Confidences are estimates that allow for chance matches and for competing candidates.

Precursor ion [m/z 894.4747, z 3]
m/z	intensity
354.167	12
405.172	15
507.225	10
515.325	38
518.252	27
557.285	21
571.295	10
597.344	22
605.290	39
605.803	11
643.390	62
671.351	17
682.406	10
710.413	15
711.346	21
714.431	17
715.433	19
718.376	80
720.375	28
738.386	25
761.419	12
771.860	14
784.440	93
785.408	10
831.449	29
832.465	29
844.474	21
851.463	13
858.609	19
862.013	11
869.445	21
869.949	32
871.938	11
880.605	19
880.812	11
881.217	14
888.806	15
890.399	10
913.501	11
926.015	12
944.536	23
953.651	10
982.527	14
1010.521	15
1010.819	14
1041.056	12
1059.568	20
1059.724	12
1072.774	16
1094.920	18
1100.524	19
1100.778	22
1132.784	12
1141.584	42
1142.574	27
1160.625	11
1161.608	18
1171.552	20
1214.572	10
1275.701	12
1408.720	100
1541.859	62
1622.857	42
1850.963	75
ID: KVEGWALPVMPSLITDILISLDDR (highly likely, 90%)
PTMs: none
Chemical formula: C122H201N29O36S
Share of listed intensity explained: 27%
Cleavages seen: 11 of 23
Observed mass: 2680.402 Da
Stretches of unproven order: K1-A6, P8-V9, M10-I14, D22-R24
Ion assignments:
y3	405.172
y4	518.252
y5	605.290
b6	671.351
y6	718.376
b14^2	761.419
b7	784.440
y7	831.449
y15^2	851.463
precursor-17^3	888.806
b17^2	926.015
y8	944.536
y9	1059.568
y10	1160.625

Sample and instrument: Digestion protease: trypsin. Analysis was carried out on timsTOF Pro.